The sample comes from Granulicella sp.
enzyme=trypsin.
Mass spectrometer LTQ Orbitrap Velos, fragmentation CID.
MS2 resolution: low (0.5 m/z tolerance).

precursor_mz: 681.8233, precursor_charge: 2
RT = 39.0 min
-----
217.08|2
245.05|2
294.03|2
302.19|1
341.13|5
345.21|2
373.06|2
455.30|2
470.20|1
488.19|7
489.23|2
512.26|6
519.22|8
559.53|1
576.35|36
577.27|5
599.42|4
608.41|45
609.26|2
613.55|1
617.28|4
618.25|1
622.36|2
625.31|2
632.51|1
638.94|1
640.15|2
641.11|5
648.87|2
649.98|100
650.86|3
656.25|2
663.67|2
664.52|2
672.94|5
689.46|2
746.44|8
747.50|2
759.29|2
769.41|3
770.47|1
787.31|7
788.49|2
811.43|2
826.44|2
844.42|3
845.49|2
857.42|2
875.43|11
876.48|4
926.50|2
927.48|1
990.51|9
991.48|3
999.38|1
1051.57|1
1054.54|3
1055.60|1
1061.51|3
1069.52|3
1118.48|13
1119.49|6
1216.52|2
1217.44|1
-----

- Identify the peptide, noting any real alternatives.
  FPGADEGLGPQM[+15.9949]K, probability 99%

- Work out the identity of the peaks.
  {"y2": 294.03, "b5": 488.19, "b5 isotope": 489.23, "y4": 519.22, "y5": 576.35, "y5 isotope": 577.27, "y12++": 608.41, "b6": 617.28, "b6 isotope": 618.25, "prec-H2O++": 672.94, "y7": 746.44, "y7 isotope": 747.50, "a8": 759.29, "b8-H2O": 769.41, "b8-H2O isotope": 770.47, "b8": 787.31, "b8 isotope": 788.49, "b9-H2O": 826.44, "b9": 844.42, "b9 isotope": 845.49, "y8": 875.43, "y8 isotope": 876.48, "y9": 990.51, "y9 isotope": 991.48, "y10": 1061.51, "b11": 1069.52, "y11": 1118.48, "y11 isotope": 1119.49, "b12": 1216.52, "b12 isotope": 1217.44}